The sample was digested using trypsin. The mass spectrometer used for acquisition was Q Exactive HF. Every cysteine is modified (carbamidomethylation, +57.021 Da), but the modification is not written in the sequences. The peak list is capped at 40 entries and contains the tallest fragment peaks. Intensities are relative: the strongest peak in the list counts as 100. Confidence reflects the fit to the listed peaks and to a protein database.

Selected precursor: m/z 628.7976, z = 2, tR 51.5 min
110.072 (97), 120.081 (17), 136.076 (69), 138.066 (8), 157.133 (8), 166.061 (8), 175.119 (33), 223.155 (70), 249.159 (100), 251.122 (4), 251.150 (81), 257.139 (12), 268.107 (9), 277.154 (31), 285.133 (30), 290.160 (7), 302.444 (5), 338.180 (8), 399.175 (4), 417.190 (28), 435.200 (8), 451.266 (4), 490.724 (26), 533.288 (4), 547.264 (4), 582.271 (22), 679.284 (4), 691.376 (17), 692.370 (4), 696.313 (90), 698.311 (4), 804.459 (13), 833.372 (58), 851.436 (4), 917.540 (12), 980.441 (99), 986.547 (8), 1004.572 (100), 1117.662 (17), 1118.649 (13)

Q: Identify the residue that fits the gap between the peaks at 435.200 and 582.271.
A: The difference is 147.071, which corresponds to phenylalanine (F), residue mass 147.068.

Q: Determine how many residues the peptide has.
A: Length: 9 residues.

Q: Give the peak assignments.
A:
175.119	y(1)
435.200	y(3)
582.271	y(4)
696.313	y(5)
833.372	y(6)
417.190	y(6)++
980.441	y(7)
490.724	y(7)++
547.264	y(8)++
277.154	b(2)
679.284	y(5)-NH3
249.159	a(2)
257.139	internal FH-CO
285.133	internal FH
399.175	internal FHN
110.072	H immonium
120.081	F immonium
136.076	Y immonium

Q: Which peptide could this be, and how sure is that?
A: {"YIFHNFMER": 0.99}
Likely interfering peptide: HLSLLTTLSNR, charge 2, m/z 627.86; its peaks: b(2) 251.150, b(3) 338.180, b(4) 451.266, y(6) 691.376, y(7) 804.459, y(8) 917.540, y(9) 1004.572, y(10) 1117.662